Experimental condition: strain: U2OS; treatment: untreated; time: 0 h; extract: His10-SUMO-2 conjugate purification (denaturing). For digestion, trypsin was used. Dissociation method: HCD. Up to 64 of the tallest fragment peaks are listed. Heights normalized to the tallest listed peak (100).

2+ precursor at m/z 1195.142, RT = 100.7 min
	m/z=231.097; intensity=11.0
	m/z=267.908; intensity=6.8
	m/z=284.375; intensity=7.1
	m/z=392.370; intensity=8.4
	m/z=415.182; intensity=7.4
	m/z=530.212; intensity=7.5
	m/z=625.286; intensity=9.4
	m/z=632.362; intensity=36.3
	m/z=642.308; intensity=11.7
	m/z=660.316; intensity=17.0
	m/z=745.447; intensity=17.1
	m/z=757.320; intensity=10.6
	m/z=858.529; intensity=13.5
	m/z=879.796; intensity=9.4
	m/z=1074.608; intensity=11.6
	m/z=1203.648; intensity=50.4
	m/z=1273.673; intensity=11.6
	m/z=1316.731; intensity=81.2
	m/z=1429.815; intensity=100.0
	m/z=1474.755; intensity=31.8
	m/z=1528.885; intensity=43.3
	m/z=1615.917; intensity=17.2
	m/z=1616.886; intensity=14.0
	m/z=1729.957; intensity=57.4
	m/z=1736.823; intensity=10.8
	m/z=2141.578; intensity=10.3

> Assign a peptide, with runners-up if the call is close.
TETTNINSVIIETDIIGSDLLK
Posterior probability: 0.99
Runners-up: -

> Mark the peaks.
[(231.097, "b2"), (415.182, "b4-H2O"), (530.212, "b5-NH3"), (632.362, "y6"), (642.308, "b6-H2O"), (660.316, "b6"), (745.447, "y7"), (858.529, "y8"), (1074.608, "y10"), (1203.648, "y11"), (1316.731, "y12"), (1429.815, "y13"), (1528.885, "y14"), (1615.917, "y15"), (1729.957, "y16")]

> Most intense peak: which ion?
Ion y13 is the peak at m/z 1429.815: the last 13 residues (IIETDIIGSDLLK), charge 1+.

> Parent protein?
Zinc finger MYM-type protein 2 (ZMYM2, Q9UBW7), residues 964 to 985.